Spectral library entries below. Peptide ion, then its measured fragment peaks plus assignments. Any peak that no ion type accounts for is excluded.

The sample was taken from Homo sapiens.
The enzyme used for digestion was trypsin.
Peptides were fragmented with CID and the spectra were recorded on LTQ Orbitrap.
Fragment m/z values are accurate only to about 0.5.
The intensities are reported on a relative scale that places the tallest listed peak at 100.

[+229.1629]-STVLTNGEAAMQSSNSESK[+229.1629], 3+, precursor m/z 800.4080
[
• 376.3 — 41 (y1)
• 463.2 — 78 (y2)
• 464.2 — 22 (y2 13C)
• 552.1 — 67 (b9++)
• 587.2 — 97 (b10++)
• 592.3 — 36 (y3)
• 630.3 — 32 (b4)
• 653.1 — 87 (b11++)
• 679.4 — 39 (y4)
• 751.5 — 32 (b13-H2O++)
• 760.3 — 64 (b13++)
• 776.3 — 26 (y5-NH3)
• 793.3 — 19 (y5)
• 861.1 — 18 (b15++)
• 863.4 — 16 (y6-NH3)
• 880.4 — 42 (y6)
• 881.4 — 20 (y6 13C)
• 904.8 — 100 (b16++)
• 959.9 — 16 (b17-H2O++)
• 967.6 — 54 (y7)
• 968.6 — 30 (y7 13C)
• 1012.3 — 15 (b18++)
• 1095.6 — 25 (y8)
• 1102.6 — 18 (b9)
• 1173.6 — 41 (b10)
• 1304.7 — 24 (b11)
• 1305.7 — 19 (b11 13C)
]
Probability correct: 99%

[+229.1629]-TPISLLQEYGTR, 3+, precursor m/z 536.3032
[
• 258.0 — 9 (y2-H2O)
• 276.1 — 14 (y2)
• 333.2 — 38 (y3)
• 368.3 — 10 (y6-H2O++)
• 377.2 — 15 (y6++)
• 427.7 — 100 (b6++)
• 433.7 — 8 (y7++)
• 491.8 — 26 (b7++)
• 496.1 — 38 (y4)
• 530.5 — 60 (precursor-H2O+++)
• 541.3 — 9 (b3)
• 556.2 — 45 (b8++)
• 610.4 — 11 (b4-H2O)
• 625.2 — 49 (y5)
• 628.3 — 17 (b4)
• 666.7 — 46 (b10++)
• 717.4 — 28 (b11++)
• 741.4 — 45 (b5)
• 753.3 — 85 (y6)
• 754.4 — 38 (y6 13C)
• 854.5 — 24 (b6)
• 866.3 — 9 (y7)
]
Probability correct: 99%

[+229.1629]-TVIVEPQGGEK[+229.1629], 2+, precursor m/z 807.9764
[
• 331.1 — 8 (b1)
• 376.3 — 8 (y1)
• 402.3 — 5 (a2)
• 430.1 — 17 (b2)
• 515.2 — 6 (a3)
• 543.3 — 34 (b3)
• 544.4 — 4 (b3 13C)
• 562.3 — 5 (y3)
• 619.4 — 11 (y4)
• 642.3 — 28 (b4)
• 771.4 — 73 (b5)
• 799.1 — 26 (precursor-H2O++)
• 844.4 — 100 (y6)
• 955.4 — 10 (y7-H2O)
• 973.4 — 29 (y7)
• 974.4 — 4 (y7 13C)
• 1072.6 — 38 (y8)
• 1073.7 — 6 (y8 13C)
• 1185.7 — 20 (y9)
• 1239.7 — 11 (b10)
• 1284.7 — 12 (y10)
]
Probability correct: 99%

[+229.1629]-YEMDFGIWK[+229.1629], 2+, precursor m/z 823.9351
[
• 376.2 — 16 (y1)
• 393.2 — 8 (b1)
• 522.3 — 31 (b2)
• 562.3 — 46 (y2)
• 653.3 — 8 (b3)
• 732.3 — 20 (y4)
• 768.3 — 100 (b4)
• 769.4 — 13 (b4 13C)
• 815.0 — 31 (precursor-H2O++)
• 879.6 — 86 (y5)
• 915.4 — 16 (b5)
• 972.6 — 26 (b6)
• 994.4 — 20 (y6)
• 1085.5 — 37 (b7)
• 1125.6 — 20 (y7)
• 1254.6 — 16 (y8)
• 1271.6 — 21 (b8)
]
Probability correct: 99%